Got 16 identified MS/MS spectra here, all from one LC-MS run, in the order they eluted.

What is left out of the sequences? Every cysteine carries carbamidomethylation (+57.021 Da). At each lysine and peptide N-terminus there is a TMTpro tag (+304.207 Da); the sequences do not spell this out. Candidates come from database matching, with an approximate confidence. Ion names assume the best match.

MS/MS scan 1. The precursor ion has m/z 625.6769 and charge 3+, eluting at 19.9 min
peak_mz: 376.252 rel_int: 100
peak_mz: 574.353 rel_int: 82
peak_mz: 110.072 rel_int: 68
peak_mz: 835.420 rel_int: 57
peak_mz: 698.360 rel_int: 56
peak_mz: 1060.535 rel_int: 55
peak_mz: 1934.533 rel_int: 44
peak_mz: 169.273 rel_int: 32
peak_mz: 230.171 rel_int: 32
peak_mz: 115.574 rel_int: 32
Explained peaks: y6 698.360; y7 835.420; y9 1060.535; b1 376.252; b3 574.353; Imm-H 110.072
Ranking:
* APTIQPQHSHEAVR (fairly confident)
Organism: Mus musculus

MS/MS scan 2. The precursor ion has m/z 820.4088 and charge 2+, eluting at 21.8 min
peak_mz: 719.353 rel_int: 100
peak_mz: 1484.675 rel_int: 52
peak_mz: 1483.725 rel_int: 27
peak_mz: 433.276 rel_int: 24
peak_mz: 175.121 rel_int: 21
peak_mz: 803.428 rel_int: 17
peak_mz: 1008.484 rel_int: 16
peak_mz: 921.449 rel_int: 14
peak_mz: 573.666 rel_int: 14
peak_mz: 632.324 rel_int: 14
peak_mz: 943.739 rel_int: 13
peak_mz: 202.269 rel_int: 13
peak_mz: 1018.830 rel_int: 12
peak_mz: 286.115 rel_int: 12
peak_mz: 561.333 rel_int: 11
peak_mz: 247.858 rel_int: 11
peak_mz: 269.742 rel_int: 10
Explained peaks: y1 175.121; y5 632.324; y6 719.353; b1 433.276; b2 561.333; b6 921.449; b7 1008.484
Ranking:
* QQASSDSPCSLR (fairly confident)
Organism: Mus musculus

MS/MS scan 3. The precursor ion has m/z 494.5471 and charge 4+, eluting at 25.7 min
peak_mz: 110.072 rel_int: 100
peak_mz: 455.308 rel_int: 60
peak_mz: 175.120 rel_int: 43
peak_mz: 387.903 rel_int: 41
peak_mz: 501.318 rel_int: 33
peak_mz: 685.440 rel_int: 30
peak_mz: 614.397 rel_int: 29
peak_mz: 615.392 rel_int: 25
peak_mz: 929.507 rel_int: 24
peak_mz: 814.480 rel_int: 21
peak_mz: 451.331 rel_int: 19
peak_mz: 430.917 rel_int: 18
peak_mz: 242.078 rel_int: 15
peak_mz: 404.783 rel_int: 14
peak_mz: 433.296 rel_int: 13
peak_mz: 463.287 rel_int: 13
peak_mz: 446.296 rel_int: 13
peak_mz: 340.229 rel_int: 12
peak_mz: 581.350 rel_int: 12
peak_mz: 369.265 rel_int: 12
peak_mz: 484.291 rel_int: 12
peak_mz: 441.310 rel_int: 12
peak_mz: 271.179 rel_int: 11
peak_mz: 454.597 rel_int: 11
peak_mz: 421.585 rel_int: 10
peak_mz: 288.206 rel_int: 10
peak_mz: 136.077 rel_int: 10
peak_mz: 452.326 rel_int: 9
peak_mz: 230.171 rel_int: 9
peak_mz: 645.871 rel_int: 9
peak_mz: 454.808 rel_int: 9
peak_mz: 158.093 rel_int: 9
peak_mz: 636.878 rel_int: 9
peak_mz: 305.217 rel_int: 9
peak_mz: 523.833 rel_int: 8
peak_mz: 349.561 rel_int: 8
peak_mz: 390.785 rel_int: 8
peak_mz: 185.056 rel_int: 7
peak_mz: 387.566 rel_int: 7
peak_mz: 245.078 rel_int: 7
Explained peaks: y1 175.120; y2 288.206; y4 501.318; y5 614.397; y6 685.440; y7 814.480; y8 929.507; b1++ 369.265; b2++ 404.783; b3++ 455.308; b4++ 523.833; b4+++ 349.561; b5++ 581.350; b5+++ 387.903; b6++ 645.871; b6+++ 430.917; b7+++ 454.597; y1-NH3 158.093; y2-NH3 271.179; y4-NH3 484.291; int DE 245.078; Imm-H 110.072; cleaved tag 305.217
Ranking:
* KATHDEAINVLR (confident)
Organism: Mus musculus

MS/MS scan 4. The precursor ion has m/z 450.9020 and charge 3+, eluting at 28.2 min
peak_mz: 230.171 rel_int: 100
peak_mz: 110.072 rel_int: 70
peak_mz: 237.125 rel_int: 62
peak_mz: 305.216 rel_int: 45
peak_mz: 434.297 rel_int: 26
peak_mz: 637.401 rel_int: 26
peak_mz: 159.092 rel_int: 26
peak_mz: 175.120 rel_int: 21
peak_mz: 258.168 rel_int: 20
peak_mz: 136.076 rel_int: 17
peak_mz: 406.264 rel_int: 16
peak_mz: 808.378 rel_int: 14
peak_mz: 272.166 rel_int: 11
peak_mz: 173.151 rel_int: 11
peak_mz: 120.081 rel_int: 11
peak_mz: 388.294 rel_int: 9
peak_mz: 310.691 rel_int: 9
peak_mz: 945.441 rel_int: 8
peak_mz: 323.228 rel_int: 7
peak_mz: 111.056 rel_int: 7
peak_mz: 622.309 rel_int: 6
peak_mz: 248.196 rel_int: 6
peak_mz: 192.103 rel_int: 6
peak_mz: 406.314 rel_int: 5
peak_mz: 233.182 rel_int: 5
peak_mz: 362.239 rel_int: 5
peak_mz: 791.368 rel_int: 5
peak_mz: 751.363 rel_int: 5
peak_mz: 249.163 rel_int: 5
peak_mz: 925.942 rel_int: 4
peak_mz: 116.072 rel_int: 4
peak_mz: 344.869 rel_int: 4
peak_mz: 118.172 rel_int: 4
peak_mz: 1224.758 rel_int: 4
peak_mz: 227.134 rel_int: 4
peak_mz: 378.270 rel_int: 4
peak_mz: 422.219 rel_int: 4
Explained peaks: y1 175.120; y4 622.309; y5 751.363; y6 808.378; y7 945.441; b1 406.264; b2++ 272.166; b5++ 422.219; a1 378.270; Imm-H 110.072; Imm-F 120.081; Imm-W 159.092; cleaved tag 305.216
Ranking:
* THGENWFR (confident)
Organism: Mus musculus

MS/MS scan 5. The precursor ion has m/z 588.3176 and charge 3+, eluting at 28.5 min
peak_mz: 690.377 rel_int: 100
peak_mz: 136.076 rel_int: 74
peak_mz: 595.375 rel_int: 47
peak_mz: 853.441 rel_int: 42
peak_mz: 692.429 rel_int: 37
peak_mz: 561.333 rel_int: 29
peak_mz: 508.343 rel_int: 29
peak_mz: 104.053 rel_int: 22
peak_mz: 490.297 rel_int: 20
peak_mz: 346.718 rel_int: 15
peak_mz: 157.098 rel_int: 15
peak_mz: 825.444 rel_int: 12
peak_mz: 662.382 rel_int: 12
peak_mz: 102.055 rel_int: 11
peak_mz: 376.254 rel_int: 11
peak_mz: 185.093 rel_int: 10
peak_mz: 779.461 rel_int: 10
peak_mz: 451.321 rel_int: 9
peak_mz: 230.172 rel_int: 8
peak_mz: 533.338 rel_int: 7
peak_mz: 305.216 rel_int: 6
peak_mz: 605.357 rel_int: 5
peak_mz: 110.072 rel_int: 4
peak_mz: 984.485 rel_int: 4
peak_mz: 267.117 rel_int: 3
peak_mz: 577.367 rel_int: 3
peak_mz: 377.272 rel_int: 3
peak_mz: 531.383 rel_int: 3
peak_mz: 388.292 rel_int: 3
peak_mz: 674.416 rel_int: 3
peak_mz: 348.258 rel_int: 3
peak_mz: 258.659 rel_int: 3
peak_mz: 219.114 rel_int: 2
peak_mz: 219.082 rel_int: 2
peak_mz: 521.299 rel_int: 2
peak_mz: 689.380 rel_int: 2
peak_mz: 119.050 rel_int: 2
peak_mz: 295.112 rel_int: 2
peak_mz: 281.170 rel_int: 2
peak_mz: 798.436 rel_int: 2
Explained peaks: y1 451.321; y2 508.343; y3 595.375; y4 692.429; y4++ 346.718; y5 779.461; b1 376.254; b2 490.297; b3 561.333; b4 690.377; b5 853.441; b6 984.485; y3-H2O 577.367; y4-H2O 674.416; a1 348.258; a3 533.338; a4 662.382; a5 825.444; int SP-CO 157.098; int SP 185.093; int MS 219.082; int YM-CO 267.117; int YM 295.112; Imm-E 102.055; Imm-M 104.053; Imm-Y 136.076; cleaved tag 305.216
Ranking:
* ANAEYMSPSGK (confident)
Organism: Mus musculus

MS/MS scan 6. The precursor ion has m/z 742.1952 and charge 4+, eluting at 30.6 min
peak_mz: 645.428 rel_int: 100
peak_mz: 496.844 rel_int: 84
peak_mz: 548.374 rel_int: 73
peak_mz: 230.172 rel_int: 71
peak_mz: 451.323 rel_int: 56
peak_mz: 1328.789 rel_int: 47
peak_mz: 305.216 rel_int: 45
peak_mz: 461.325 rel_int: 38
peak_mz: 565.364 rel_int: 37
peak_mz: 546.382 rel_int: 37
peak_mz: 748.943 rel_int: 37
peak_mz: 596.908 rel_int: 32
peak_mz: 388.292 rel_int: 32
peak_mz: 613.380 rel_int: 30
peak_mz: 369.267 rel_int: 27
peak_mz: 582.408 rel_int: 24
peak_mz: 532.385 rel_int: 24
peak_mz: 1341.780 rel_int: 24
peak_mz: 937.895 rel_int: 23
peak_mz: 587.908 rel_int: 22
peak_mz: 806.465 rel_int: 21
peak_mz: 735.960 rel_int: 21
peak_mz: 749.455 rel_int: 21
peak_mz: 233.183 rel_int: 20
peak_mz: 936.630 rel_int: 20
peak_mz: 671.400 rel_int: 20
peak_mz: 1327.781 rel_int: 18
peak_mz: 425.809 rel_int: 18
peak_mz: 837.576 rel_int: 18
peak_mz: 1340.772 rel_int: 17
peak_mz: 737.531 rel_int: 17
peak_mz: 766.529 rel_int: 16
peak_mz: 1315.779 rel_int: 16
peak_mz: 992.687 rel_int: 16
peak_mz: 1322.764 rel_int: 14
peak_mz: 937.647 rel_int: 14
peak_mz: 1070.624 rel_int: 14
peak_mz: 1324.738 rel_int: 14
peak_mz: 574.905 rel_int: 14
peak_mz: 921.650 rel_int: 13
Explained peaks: y1 451.323; y2 565.364; y5++ 613.380; y6 1340.772; y8++ 748.943; b1 737.531; b1++ 369.267; b2++ 425.809; b3 921.650; b3++ 461.325; b4 992.687; b4++ 496.844; b5++ 546.382; b6++ 596.908; y6-H2O 1322.764; b6-H2O++ 587.908; cleaved tag 305.216; y6 isotope 1341.780
Ranking:
* KLAAVTYNGVDNNKNK (confident)
Organism: Mus musculus

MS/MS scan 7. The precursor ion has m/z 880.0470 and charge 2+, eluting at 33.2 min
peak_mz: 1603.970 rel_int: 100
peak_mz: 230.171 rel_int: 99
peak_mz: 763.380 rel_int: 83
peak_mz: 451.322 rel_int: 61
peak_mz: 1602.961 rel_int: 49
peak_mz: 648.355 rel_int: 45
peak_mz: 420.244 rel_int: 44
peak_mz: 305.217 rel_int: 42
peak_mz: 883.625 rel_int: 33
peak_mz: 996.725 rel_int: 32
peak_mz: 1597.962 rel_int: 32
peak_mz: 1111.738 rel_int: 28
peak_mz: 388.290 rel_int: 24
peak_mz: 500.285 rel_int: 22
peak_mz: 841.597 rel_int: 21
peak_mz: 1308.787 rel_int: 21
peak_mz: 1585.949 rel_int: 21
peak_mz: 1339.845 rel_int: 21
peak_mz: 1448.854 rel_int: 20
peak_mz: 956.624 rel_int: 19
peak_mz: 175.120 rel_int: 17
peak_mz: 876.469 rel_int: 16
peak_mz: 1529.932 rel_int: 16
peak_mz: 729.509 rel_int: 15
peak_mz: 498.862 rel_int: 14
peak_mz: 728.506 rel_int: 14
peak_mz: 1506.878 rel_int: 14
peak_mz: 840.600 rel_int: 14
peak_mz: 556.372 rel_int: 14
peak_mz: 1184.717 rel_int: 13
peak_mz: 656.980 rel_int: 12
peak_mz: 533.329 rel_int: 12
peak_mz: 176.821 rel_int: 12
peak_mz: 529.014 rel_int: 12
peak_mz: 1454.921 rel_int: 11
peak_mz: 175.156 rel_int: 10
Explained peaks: y1 451.322; y2 883.625; y4 1111.738; y4++ 556.372; y6 1339.845; b1 420.244; b2 533.329; b3 648.355; b4 763.380; b5 876.469; cleaved tag 305.217
Ranking:
* DLDDLKK (confident)

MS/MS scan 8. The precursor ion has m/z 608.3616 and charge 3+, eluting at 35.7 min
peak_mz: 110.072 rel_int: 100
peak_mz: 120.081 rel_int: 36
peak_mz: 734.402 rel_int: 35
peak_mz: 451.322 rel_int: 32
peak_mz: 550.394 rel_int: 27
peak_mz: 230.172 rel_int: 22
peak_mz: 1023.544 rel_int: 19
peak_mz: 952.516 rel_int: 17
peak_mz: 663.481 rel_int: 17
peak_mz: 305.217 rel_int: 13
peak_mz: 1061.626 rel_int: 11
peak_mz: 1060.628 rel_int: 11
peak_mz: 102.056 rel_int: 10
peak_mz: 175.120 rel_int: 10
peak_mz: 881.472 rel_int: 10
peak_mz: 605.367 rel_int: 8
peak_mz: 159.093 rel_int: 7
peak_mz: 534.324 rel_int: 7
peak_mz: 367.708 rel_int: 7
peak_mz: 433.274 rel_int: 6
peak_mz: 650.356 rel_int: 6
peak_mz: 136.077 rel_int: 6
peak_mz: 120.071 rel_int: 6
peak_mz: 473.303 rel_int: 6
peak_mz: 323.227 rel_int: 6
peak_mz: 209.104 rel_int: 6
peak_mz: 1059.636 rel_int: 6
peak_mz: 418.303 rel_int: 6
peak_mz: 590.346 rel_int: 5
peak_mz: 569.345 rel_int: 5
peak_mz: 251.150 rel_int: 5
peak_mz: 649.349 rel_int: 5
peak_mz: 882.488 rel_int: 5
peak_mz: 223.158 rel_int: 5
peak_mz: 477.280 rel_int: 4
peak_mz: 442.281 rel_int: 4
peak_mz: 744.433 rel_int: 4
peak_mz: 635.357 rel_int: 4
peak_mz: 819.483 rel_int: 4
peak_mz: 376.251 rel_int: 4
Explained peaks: y1 451.322; y2 550.394; y3 663.481; b1 433.274; b2 534.324; b3 605.367; b4 734.402; b5 881.472; b6 952.516; b7 1023.544; int AH 209.104; int HL-CO 223.158; int HL 251.150; Imm-E 102.056; Imm-H 110.072; Imm-F 120.081; cleaved tag 305.217
Ranking:
* QTAEFAAHLVK (confident)
Organism: Mus musculus

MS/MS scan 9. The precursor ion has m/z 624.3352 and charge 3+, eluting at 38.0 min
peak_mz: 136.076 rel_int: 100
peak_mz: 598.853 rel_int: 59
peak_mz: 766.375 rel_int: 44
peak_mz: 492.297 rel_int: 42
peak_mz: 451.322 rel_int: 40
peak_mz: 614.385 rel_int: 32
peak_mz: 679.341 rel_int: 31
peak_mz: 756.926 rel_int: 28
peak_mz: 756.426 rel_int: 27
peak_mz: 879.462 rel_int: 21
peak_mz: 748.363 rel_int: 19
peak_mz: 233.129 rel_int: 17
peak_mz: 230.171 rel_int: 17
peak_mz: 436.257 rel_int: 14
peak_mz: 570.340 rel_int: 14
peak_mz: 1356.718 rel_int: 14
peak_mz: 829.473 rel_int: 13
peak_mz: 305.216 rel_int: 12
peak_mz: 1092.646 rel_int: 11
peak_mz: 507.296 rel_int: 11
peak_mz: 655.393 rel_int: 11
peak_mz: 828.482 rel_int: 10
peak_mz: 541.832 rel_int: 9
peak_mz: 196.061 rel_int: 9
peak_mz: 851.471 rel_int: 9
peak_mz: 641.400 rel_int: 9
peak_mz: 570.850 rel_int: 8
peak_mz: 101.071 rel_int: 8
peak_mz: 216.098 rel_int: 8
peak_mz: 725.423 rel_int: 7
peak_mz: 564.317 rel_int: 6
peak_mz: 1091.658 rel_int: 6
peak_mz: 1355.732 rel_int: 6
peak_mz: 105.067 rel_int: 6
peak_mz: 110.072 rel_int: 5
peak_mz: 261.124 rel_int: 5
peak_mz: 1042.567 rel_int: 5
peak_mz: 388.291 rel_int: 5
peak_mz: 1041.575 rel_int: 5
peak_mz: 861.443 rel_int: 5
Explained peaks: y1 451.322; y2 614.385; y4 829.473; b1 436.257; b2 507.296; b3 564.317; b4 679.341; b5 766.375; b6 879.462; y3-NH3 725.423; b5-H2O 748.363; b6-H2O 861.443; a6 851.471; int SQ 216.098; Imm-Q 101.071; Imm-Y 136.076; cleaved tag 305.216
Ranking:
* MAGDSLYSQYK (confident)

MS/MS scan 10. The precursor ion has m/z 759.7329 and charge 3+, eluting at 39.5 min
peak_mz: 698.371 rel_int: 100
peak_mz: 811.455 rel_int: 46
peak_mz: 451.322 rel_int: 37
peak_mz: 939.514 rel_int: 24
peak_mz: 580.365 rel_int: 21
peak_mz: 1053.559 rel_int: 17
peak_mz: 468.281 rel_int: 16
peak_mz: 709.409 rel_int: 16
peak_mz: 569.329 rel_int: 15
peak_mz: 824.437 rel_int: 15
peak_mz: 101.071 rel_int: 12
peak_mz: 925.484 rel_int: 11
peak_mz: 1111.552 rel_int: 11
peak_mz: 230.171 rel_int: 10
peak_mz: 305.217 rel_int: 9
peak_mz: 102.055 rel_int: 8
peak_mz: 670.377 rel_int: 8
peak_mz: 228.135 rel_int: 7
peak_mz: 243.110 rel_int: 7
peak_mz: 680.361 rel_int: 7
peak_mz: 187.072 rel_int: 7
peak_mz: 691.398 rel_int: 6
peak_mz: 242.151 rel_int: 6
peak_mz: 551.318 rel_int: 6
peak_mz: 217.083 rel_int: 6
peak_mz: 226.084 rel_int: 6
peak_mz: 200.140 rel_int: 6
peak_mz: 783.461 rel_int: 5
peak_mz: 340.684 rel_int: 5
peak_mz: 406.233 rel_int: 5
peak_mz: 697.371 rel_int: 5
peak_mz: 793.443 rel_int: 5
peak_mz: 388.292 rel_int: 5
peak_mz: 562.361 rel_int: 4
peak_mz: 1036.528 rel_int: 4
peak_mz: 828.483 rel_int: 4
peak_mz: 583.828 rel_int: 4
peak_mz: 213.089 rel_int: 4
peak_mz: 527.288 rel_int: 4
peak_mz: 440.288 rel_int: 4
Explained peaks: y1 451.322; y2 580.365; y3 709.409; y4 824.437; y5 925.484; y7 1111.552; b1 468.281; b2 569.329; b3 698.371; b4 811.455; b5 939.514; b6 1053.559; y3-H2O 691.398; b2-H2O 551.318; b3-H2O 680.361; b4-H2O 793.443; b6-NH3 1036.528; a1 440.288; a3 670.377; a4 783.461; int GE 187.072; int NL-CO 200.140; int TD 217.083; int NL 228.135; int LQ 242.151; int QN 243.110; Imm-Q 101.071; Imm-E 102.055; cleaved tag 305.217
Ranking:
* YTELQNLGETDEEK (confident)
Organism: Mus musculus

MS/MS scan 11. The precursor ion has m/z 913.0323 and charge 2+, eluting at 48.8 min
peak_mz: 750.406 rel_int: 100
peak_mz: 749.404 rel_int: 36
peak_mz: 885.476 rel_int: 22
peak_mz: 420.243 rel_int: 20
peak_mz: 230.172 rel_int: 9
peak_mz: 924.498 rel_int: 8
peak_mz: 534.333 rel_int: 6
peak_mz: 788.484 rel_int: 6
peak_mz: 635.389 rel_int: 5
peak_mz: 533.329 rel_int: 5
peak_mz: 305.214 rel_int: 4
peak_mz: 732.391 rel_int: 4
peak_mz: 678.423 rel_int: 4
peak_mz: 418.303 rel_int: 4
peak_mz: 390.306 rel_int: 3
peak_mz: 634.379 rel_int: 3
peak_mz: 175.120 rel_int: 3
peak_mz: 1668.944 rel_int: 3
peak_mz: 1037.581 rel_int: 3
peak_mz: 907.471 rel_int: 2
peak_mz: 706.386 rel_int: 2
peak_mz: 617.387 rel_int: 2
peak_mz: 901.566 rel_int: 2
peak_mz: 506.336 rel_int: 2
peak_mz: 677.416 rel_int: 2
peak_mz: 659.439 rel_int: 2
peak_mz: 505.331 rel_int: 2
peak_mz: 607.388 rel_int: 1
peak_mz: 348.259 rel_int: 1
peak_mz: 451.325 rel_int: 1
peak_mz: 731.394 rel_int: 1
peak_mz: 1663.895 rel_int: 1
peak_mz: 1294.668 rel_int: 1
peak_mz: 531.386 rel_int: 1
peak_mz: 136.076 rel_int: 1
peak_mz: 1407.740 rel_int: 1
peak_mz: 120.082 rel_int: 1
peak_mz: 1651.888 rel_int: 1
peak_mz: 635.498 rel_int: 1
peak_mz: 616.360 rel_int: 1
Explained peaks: y1 175.120; y10 924.498; y11 1037.581; y13 1294.668; y14 1407.740; b1 418.303; b2 531.386; b3 659.439; b4 788.484; b5 901.566; y10-NH3 907.471; a1 390.306; cleaved tag 305.214
Ranking:
* ILQELPPLGGGAEAR (fairly confident)
Organism: Mus musculus

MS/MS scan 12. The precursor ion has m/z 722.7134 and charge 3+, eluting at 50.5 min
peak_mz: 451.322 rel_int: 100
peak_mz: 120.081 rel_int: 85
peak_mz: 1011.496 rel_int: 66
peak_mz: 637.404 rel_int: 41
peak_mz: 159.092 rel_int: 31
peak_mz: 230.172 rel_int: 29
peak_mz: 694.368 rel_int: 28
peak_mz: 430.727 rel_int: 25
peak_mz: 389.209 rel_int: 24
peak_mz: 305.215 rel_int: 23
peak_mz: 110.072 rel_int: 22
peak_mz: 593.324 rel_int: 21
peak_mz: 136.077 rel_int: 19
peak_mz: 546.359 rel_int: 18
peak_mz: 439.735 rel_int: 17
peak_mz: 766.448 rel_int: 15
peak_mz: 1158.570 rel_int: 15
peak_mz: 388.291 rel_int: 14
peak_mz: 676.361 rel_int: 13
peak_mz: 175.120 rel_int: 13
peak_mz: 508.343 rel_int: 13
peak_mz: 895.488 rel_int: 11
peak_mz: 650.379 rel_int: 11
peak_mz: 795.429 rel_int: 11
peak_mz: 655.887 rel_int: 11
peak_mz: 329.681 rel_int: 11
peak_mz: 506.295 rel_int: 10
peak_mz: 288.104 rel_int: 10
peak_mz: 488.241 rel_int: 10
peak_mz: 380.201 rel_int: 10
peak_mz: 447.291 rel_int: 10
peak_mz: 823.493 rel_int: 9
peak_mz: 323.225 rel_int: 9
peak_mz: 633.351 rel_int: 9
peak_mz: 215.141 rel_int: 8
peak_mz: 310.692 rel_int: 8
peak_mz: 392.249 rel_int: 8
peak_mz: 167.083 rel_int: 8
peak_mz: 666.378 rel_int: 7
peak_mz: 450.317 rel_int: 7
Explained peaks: y1 451.322; y2 637.404; y3 766.448; y4 895.488; b1 392.249; b3 506.295; b4 593.324; b5 694.368; b6 795.429; b8 1011.496; b9 1158.570; y2-NH3++ 310.692; y4-NH3++ 439.735; b5-H2O 676.361; a5 666.378; Imm-F 120.081; Imm-W 159.092; cleaved tag 305.215
Ranking:
* SGGSTTTDFLEEWK (confident)
Organism: Mus musculus

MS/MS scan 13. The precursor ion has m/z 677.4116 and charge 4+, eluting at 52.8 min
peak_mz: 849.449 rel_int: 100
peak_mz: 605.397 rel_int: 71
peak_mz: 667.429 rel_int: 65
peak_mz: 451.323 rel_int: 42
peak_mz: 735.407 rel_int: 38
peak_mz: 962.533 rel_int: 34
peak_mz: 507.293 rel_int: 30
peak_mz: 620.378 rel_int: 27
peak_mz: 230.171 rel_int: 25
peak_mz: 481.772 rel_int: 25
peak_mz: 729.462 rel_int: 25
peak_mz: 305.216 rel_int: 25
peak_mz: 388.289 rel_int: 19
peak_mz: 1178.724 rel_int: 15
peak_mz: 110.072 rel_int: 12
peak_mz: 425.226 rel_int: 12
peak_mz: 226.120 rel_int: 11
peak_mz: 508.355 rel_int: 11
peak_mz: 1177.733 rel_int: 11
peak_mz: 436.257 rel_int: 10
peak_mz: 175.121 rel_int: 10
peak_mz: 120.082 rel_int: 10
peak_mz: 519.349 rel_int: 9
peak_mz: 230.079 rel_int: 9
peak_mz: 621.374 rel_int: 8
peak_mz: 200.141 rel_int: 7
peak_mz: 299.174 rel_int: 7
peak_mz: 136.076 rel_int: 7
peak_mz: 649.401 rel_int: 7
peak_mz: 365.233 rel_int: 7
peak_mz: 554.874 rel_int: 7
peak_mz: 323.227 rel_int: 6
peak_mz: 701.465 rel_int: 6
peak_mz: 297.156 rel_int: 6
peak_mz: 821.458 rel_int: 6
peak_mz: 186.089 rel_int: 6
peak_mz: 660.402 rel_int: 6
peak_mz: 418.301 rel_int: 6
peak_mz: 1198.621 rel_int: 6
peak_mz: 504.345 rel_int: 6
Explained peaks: y1 451.323; y3 605.397; y4++ 519.349; y5++ 554.874; y7++ 667.429; b1 436.257; b2 507.293; b3 620.378; b4 735.407; b5 849.449; b6 962.533; a5 821.458; int AN 186.089; int PQ 226.120; int DN 230.079; int PQA 297.156; int LAN 299.174; int AK 504.345; int PQAK 729.462; cleaved tag 305.216
Ranking:
* MALDNLLANLPQAKPGK (confident)
Organism: Mus musculus

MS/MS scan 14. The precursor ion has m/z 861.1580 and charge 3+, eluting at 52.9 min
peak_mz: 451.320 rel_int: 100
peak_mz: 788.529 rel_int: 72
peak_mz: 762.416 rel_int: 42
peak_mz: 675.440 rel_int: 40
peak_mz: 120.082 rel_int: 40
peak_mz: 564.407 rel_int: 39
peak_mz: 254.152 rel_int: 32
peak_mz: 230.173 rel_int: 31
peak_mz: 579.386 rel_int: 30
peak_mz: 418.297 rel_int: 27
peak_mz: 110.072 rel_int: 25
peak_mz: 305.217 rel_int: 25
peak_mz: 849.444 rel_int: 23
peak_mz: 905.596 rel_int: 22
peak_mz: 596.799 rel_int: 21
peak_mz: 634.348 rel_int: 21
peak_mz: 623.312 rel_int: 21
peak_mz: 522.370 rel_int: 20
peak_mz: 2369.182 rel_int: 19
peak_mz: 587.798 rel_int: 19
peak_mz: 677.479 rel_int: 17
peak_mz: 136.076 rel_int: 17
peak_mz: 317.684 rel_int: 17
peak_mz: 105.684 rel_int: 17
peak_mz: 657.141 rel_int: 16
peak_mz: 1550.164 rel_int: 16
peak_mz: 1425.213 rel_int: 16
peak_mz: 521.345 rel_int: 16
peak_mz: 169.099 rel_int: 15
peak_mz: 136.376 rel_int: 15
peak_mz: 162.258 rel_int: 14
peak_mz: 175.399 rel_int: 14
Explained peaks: y1 451.320; y2 564.407; y3 677.479; y5 905.596; b4 634.348; b5 762.416; b6 849.444; cleaved tag 305.217
Ranking:
* SGGQQSQNTATAGAILDILK (fairly confident)

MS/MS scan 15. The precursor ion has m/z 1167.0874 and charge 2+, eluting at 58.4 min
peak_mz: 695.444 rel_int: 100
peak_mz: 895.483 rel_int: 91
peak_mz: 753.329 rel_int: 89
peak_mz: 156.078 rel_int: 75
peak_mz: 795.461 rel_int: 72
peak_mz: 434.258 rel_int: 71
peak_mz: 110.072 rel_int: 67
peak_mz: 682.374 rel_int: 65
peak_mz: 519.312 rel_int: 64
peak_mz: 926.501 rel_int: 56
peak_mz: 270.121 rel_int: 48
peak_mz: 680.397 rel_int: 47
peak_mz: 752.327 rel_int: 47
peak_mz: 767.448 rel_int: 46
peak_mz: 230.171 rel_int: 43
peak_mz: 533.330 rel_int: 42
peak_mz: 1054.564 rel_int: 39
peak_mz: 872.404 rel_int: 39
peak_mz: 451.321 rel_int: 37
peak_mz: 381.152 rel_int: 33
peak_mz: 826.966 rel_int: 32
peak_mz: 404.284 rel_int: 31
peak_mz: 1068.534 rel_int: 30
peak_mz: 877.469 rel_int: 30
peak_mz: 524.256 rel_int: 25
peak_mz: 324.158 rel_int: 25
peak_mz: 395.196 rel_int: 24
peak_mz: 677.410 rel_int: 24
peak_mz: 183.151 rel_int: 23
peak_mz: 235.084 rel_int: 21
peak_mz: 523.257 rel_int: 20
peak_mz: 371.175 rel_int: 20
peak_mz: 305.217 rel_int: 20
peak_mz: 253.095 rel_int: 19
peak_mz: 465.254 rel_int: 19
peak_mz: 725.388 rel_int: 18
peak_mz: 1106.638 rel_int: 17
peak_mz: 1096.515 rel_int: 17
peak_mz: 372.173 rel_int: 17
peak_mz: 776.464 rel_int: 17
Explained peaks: y1 156.078; y2 270.121; b1 434.258; b2 533.330; b3 680.397; b5 895.483; y2-NH3 253.095; y3-NH3 381.152; b5-H2O 877.469; int PIC 371.175; Imm-H 110.072; cleaved tag 305.217
Ranking:
* EVFSQPICWEELLQNH (fairly confident)
Organism: Mus musculus

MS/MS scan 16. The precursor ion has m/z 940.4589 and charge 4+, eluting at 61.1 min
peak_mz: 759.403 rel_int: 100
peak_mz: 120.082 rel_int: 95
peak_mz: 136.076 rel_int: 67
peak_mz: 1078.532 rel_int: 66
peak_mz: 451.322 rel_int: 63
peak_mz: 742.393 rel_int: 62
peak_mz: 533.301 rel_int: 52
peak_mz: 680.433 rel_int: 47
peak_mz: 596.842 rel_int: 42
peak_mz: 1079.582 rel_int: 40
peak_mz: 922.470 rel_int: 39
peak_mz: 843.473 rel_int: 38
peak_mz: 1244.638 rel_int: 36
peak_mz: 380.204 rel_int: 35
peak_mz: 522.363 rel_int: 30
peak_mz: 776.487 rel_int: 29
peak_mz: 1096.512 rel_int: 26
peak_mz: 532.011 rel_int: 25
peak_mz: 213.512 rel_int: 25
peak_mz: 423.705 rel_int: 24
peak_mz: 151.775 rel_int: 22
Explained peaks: y1 451.322; y2 522.363; y4 680.433; b2 533.301; b4 759.403; b5 922.470; b7 1096.512; b7-H2O 1078.532; Imm-F 120.082; Imm-Y 136.076
Ranking:
* NNPEYSSFFGVMGASSAMVFSAMGAAYGTAK (fairly confident)

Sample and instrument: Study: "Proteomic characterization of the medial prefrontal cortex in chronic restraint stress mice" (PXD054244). Taxon: Mus musculus. Protease: trypsin. Mass spectrometer used: Orbitrap Fusion Lumos.